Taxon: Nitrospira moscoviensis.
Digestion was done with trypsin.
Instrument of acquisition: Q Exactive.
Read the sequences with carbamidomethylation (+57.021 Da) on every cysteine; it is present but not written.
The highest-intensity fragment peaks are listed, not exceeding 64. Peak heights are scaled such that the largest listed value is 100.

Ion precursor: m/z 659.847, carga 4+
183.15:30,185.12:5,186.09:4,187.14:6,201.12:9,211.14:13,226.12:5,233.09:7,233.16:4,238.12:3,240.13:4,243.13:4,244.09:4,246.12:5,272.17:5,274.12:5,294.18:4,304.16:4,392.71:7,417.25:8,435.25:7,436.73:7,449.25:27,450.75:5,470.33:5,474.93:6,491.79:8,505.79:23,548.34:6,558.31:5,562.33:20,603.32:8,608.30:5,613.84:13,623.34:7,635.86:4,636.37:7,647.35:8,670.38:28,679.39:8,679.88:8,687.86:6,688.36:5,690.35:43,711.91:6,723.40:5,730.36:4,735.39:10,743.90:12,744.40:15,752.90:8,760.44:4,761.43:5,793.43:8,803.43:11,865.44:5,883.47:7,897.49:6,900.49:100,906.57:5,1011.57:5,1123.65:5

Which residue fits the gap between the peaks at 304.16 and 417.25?
The gap comes to 113.09. The residue that fits is leucine or isoleucine (L/I), residue mass 113.08.

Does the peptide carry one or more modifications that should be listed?
Modified: yes (oxidation on M13).

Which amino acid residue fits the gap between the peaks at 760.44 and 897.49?
Here the gap is 137.05, a match for histidine (H) with its residue mass of 137.06.

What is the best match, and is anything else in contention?
IPEHAVLHLLFSM[Oxidation]MTPISWLER
How sure: 0.90
Next best: IPEHAVLHLLFSMM[Oxidation]TPISWLER [0.10]
Localization is not certain.

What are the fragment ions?
a_2	183.15
int. IS	201.12
b_2	211.14
int. MT	233.09
int. LE	243.13
int. SW-CO	246.12
int. SW	274.12
y_2	304.16
y_3	417.25
b_8²⁺	449.25
y_7²⁺	450.75
b_9²⁺	505.79
b_10²⁺	562.33
y_4	603.32
b_11²⁺	635.86
b_6	647.35
b_12-H2O²⁺	670.38
b_12²⁺	679.39
y_5	690.35
b_13-H2O²⁺	743.90
b_13-H2O²⁺ M+1	744.40
b_13²⁺	752.90
b_7	760.44
y_6	803.43
y_7-NH3	883.47
b_8	897.49
y_7	900.49
b_10	1123.65